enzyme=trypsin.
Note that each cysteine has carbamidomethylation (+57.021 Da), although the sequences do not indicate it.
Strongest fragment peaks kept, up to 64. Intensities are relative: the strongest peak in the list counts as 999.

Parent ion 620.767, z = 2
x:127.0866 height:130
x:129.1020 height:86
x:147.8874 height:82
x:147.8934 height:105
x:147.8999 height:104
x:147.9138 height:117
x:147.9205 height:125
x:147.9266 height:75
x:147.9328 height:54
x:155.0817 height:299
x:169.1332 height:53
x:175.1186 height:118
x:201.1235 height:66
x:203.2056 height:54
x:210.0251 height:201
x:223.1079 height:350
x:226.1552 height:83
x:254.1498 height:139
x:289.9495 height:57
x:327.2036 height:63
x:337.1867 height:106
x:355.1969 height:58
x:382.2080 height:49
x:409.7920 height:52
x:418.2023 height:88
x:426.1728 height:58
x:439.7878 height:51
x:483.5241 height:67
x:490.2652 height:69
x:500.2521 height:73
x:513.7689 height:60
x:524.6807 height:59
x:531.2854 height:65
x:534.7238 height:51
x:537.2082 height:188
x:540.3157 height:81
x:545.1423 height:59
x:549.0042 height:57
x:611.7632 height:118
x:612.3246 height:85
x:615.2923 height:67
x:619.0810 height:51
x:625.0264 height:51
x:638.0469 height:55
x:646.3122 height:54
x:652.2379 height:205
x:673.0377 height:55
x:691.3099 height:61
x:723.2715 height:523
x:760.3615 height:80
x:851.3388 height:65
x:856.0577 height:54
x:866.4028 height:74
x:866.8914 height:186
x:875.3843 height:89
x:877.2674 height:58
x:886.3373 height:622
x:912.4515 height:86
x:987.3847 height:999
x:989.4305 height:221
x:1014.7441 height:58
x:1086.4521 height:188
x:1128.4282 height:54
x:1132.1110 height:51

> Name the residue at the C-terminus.
Arginine, written R.

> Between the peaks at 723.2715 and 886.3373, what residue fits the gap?
The difference is 163.0658, which corresponds to tyrosine (Y), residue mass 163.0633.

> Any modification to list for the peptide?
No modification to report.

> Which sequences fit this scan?
GPVTYADCSDR
How sure: 99%
Other candidates: none

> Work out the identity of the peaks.
987.3847 y8, 886.3373 y7, 723.2715 y6, 155.0817 b2, 652.2379 y5, 537.2082 y4, 1086.4521 y9, 254.1498 b3, 127.0866 a2, 175.1186 y1, 611.7632 prec-H2O++, 337.1867 b4-H2O, 226.1552 a3, 500.2521 b5-H2O, 201.1235 internal VT, 327.2036 a4, 355.1969 b4, 534.7238 y9-H2O++

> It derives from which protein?
Ni/Fe hydrogenase small subunit (hupS, A0A916KLJ6), residues 268 to 278.